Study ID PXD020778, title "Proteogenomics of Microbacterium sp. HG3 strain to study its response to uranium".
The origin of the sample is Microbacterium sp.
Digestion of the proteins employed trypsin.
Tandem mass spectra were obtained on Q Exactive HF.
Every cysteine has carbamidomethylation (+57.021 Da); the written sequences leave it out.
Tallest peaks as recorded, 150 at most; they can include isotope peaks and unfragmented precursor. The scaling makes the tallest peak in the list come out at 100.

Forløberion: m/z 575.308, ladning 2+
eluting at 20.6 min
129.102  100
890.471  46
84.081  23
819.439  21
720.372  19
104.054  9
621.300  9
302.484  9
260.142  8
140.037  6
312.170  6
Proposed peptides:
1. MKAVVYEGPR 0.90
Theoretical neutral mass: 1148.6012 Da
Cleavages seen: 4 of 9
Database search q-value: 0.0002
Measured neutral mass: 1148.601 Da
Marked peaks: imm. K-17 = 84.081, imm. M = 104.054, b2 = 260.142, y3-17 = 312.170, y5 = 621.300, y6 = 720.372, y7 = 819.439, y8 = 890.471